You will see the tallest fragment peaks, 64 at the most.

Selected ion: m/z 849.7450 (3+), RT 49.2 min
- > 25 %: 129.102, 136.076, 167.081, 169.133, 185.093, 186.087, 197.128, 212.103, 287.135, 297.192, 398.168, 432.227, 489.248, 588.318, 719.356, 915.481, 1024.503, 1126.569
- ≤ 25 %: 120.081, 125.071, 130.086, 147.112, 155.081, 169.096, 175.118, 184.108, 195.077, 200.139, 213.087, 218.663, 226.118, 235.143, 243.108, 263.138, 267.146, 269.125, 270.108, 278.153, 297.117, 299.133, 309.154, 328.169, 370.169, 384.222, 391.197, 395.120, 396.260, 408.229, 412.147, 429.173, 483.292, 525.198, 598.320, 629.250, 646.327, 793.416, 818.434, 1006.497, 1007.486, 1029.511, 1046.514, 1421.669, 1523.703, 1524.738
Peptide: [Acetyl]-AANQDSPAKVPDGQPNPVMVGPGMK
Est. probability: 0.99
Molecular formula: C108H175N31O36S2 | Mass error: -4.9 ppm | Explained intensity: 63% | Cleavages seen: 14 of 24 | Precursor neutral mass: 2546.213 Da | Residues whose order the peaks leave open: A1-A2, Q4-S6, P7-V10, P11-Q14, P22-G23
Peak labels: 147.11 y1, 278.15 y2, 432.23 y4, 489.25 y5, 588.32 y6, 719.36 y7, 818.43 y8, 915.48 y9, 1029.51 y10, 1126.57 y11, 185.09 b2, 299.13 b3, 629.25 b6, 1024.50 b10, 1421.67 b14, 129.10 y1-H2O, 130.09 y1-NH3, 167.08 b2-H2O, 525.20 b5-NH3, 1006.50 b10-H2O, 1007.49 b10-NH3, 212.10 int(GPG), 270.11 int(PDG), 297.19 int(PAK), 309.15 int(PNP), 328.17 int(PVM), 384.22 int(SPAK), 396.26 int(PAKV), 398.17 int(PDGQ), 429.17 int(ANQD)

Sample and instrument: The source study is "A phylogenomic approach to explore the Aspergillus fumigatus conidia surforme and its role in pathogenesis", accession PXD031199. Sample details: material: conidial surface peptides (trypsin shaving); medium: potato dextrose agar. Protease: trypsin. Analysis was carried out on Q Exactive HF.